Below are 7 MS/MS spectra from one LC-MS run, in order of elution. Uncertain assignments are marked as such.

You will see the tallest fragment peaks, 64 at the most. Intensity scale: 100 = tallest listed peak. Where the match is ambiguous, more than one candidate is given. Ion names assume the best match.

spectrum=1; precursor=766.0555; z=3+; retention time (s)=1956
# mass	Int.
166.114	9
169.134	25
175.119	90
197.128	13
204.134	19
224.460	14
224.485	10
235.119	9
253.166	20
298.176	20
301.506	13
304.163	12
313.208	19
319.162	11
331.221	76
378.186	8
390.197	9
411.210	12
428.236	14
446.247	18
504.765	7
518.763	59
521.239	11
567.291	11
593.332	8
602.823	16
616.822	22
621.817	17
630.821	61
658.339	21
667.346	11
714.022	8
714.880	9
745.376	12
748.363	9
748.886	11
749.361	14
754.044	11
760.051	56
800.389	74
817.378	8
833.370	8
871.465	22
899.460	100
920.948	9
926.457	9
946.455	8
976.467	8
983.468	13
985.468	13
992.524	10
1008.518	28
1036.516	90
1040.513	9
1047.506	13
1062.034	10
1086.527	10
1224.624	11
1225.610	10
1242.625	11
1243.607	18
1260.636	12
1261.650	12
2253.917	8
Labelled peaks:
166.114 → y2 2+
169.134 → internal PV-CO
175.119 → y1
197.128 → internal PV
235.119 → internal HP
298.176 → internal PVT
313.208 → y2-H2O
331.221 → y2
428.236 → y3-H2O
446.247 → y3
518.763 → b9 2+
567.291 → b10 2+
616.822 → b11 2+
621.817 → y11-H2O 2+
630.821 → y11 2+
658.339 → b12-H2O 2+
667.346 → b12 2+
714.880 → b13-H2O 2+
748.886 → y13 2+
760.051 → prec-H2O 3+
800.389 → b7
871.465 → a8
899.460 → b8
920.948 → y17 2+
976.467 → y18-H2O 2+
983.468 → b18 2+
985.468 → y18 2+
1008.518 → a9
1036.516 → b9
1242.625 → y11-H2O
1243.607 → y11-NH3
1260.636 → y11
1261.650 → y11 13C
Plausible peptides: {"[Carbamidomethyl]-LRESGAEVHPVTLTGMDDRR": "possible", "LRE[Carbamidomethyl]SGAEVHPVTLTGMDDRR": "unlikely"}

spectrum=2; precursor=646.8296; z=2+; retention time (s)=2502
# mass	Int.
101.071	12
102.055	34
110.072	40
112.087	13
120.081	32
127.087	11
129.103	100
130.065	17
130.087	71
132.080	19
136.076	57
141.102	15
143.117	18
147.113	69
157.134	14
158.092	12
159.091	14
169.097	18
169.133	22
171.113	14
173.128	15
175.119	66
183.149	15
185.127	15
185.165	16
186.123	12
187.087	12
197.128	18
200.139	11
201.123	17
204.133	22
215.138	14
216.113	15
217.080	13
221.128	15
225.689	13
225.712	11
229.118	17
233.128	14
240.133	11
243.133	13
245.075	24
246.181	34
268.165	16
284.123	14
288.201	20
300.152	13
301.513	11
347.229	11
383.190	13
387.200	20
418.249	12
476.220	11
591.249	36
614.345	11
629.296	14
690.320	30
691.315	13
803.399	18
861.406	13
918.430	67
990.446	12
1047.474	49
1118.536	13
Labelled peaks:
102.055 → imm. E
112.087 → imm. R-NH3
120.081 → imm. F
129.103 → y1-H2O
130.087 → y1-NH3
147.113 → y1
246.181 → y2
476.220 → b3
591.249 → b4
690.320 → b5
803.399 → b6
918.430 → b7
1047.474 → b8
Plausible peptides: {"[Carbamidomethyl]-RFDDVLDEVK": "possible", "RFD[Carbamidomethyl]DVLDEVK": "unlikely"}

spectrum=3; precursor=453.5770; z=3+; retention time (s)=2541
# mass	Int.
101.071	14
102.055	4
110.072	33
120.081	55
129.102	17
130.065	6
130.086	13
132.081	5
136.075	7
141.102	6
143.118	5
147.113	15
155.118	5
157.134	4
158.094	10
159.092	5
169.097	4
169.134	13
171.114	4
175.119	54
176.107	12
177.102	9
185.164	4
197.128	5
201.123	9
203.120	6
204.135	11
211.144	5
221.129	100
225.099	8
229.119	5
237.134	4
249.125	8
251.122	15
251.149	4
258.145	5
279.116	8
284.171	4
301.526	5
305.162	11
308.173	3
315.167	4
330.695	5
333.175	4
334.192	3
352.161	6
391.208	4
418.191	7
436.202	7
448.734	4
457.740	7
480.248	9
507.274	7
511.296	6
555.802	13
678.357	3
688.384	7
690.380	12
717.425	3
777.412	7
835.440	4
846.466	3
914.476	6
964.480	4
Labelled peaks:
110.072 → imm. H
120.081 → imm. F
129.102 → y1-H2O
130.086 → y1-NH3
147.113 → y1
169.134 → internal PV-CO
197.128 → internal PV
211.144 → internal PI
221.129 → a2
225.099 → internal HS
237.134 → internal VH
249.125 → b2
315.167 → y2-H2O
333.175 → y2
448.734 → y7-H2O 2+
457.740 → y7 2+
480.248 → y3
507.274 → y8 2+
555.802 → y9 2+
690.380 → y5
777.412 → y6
914.476 → y7
Plausible peptides: {"TFPVHSPIFE[Carbamidomethyl]K": "likely"}

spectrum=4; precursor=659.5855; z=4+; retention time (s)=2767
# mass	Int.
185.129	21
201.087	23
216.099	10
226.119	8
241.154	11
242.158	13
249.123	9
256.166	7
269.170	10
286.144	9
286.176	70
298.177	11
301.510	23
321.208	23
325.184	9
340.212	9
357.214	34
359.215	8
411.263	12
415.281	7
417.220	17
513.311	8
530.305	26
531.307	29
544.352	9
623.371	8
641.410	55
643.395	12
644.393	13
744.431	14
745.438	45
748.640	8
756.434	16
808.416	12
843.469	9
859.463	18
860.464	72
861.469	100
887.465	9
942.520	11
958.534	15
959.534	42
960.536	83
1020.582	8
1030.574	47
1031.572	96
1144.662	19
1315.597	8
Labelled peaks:
201.087 → b2
321.208 → y6 2+
544.352 → y5
641.410 → y6
756.434 → y7
Plausible peptides: {"AEEFTTGGFRPVIGDDSVDPAAVRK at M+1": "possible"}

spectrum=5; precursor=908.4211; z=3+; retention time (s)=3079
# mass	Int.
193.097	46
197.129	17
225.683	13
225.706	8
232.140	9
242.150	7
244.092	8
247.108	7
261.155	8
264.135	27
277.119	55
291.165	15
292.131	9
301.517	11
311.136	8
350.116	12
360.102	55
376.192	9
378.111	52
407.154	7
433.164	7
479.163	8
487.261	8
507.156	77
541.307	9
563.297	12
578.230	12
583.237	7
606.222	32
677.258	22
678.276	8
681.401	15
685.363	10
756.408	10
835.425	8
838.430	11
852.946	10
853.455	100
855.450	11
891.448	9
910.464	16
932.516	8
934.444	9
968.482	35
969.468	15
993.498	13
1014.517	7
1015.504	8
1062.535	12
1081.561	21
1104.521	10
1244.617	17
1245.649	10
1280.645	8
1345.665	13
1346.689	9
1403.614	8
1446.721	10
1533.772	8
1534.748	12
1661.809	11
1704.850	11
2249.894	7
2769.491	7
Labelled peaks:
242.150 → internal VAA
244.092 → internal DQ
277.119 → internal FE
291.165 → y3
350.116 → a3
360.102 → b3-H2O
378.111 → b3
507.156 → b4
541.307 → y5
563.297 → internal PAGSHI
578.230 → a5
606.222 → b5
677.258 → b6
685.363 → y7
756.408 → y8
853.455 → y9
968.482 → y10
1081.561 → y11
1244.617 → y12
1345.665 → y13
1446.721 → y14
1533.772 → y15
1661.809 → y17
Plausible peptides: {"C[Pyro-carbamidomethyl]SFEVAAADQGASTTYIDPAGSHIGSK": "possible"}

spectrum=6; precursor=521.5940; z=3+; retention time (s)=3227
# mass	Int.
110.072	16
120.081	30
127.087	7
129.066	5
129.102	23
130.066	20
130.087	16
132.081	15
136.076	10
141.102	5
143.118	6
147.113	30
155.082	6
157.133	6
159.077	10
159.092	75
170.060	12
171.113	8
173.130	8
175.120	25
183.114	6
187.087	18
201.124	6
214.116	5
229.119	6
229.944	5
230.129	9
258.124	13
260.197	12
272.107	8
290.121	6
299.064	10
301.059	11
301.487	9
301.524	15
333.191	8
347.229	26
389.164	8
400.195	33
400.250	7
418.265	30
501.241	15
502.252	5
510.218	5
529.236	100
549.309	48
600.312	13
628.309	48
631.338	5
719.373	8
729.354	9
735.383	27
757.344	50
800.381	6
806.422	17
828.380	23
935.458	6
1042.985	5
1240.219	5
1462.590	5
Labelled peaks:
129.102 → y1-H2O
130.087 → y1-NH3
147.113 → y1
159.077 → internal AS
159.092 → imm. W
201.124 → y4-NH3 2+
229.119 → internal EV
230.129 → internal AW-CO
258.124 → internal AW
260.197 → y2
347.229 → y3
389.164 → internal AWM
400.195 → b3
400.250 → y4-H2O
418.265 → y4
501.241 → a4
529.236 → b4
549.309 → y5
600.312 → a5
628.309 → b5
729.354 → a6
735.383 → y6
757.344 → b6
806.422 → y7
828.380 → b7
935.458 → y8
Plausible peptides: {"[Carbamidomethyl]-RADEVEAWMASLK": "likely", "RAD[Carbamidomethyl]EVEAWMASLK": "unlikely"}

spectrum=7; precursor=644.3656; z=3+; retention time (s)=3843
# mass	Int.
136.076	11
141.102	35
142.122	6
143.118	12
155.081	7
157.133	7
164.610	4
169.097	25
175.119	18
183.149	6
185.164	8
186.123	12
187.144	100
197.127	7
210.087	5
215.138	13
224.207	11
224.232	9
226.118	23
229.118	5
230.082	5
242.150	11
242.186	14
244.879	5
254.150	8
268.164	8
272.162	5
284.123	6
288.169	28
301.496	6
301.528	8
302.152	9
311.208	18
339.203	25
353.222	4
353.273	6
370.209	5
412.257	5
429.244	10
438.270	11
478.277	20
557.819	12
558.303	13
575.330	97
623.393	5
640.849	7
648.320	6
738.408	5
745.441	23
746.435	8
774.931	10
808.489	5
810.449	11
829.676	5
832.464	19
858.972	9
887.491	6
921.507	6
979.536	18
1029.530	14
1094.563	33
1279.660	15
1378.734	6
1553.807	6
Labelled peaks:
141.102 → internal PA-CO
155.081 → internal PG
169.097 → internal PA
175.119 → y1
187.144 → a2
197.127 → b2-H2O
215.138 → b2
226.118 → internal PAG
242.150 → internal AGL
268.164 → internal GLP
288.169 → y5 2+
302.152 → internal PGF
339.203 → internal LPAG
438.270 → internal PAGLV
478.277 → y4
558.303 → y5-NH3
575.330 → y5
745.441 → y7
774.931 → y14 2+
810.449 → y15 2+
832.464 → y8
858.972 → y16 2+
979.536 → y9
1094.563 → y10
Plausible peptides: {"TLPAGLVK[Carbamidomethyl]DFSGLPGFVR": "likely"}

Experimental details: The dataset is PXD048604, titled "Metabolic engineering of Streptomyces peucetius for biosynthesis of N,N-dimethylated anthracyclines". The material is from Streptomyces peucetius subsp. caesius. Proteins were subjected to digestion with trypsin. The mass spectrometer used was Q Exactive HF, with HCD as the fragmentation method.